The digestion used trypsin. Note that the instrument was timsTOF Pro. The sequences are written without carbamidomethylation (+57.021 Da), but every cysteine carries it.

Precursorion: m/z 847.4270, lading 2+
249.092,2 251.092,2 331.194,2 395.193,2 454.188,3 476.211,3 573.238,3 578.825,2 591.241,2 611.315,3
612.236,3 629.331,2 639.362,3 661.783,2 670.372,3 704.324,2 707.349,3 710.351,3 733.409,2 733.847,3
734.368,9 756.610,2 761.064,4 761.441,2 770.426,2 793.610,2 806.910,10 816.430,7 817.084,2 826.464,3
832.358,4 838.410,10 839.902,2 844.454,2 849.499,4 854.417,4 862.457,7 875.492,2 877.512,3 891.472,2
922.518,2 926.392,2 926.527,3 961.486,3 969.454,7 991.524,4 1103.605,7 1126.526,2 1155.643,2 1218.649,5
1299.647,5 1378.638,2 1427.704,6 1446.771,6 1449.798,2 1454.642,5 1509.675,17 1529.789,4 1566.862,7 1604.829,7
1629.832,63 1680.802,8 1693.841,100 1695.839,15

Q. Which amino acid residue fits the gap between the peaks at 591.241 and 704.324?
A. A residue mass of 113.084, that of leucine or isoleucine (L/I), matches the observed gap of 113.083.

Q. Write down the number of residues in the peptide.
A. Peptide length = 14 residues.

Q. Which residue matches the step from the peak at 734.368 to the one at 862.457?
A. Between the peaks lies a gap of 128.089, matching lysine (K), for which the residue mass is 128.095.

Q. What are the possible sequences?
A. M[+15.9949]TNLDLQKPLETM[+15.9949]K (high)

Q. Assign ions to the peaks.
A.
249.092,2 [b2] 251.092,2 [none] 331.194,2 [y3-CH4SO] 395.193,2 [y3] 454.188,3 [none] 476.211,3 [b4] 573.238,3 [b5-H2O] 578.825,2 [none] 591.241,2 [b5] 611.315,3 [none]
612.236,3 [none] 629.331,2 [none] 639.362,3 [none] 661.783,2 [none] 670.372,3 [y6-CH4SO] 704.324,2 [b6] 707.349,3 [none] 710.351,3 [none] 733.409,2 [none] 733.847,3 [none]
734.368,9 [y6] 756.610,2 [none] 761.064,4 [none] 761.441,2 [none] 770.426,2 [none] 793.610,2 [none] 806.910,10 [none] 816.430,7 [none] 817.084,2 [none] 826.464,3 [none]
832.358,4 [none] 838.410,10 [precursor-H2O 2+] 839.902,2 [none] 844.454,2 [y7-H2O] 849.499,4 [none] 854.417,4 [none] 862.457,7 [y7] 875.492,2 [none] 877.512,3 [none] 891.472,2 [none]
922.518,2 [none] 926.392,2 [none] 926.527,3 [y8-CH4SO] 961.486,3 [none] 969.454,7 [none] 991.524,4 [none] 1103.605,7 [y9] 1126.526,2 [none] 1155.643,2 [none] 1218.649,5 [y10]
1299.647,5 [b11] 1378.638,2 [none] 1427.704,6 [none] 1446.771,6 [none] 1449.798,2 [none] 1454.642,5 [none] 1509.675,17 [none] 1529.789,4 [y13-NH3] 1566.862,7 [none] 1604.829,7 [none]
1629.832,63 [none] 1680.802,8 [none] 1693.841,100 [precursor] 1695.839,15 [none]

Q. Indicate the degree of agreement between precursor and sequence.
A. The calculated value is m/z 847.4286, and the resulting error is -1.9 ppm.

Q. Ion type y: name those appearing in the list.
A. y3, y6, y7, y9 and y10.

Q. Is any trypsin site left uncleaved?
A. The peptide contains none.

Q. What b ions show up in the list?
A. b2, b4, b5, b6 and b11.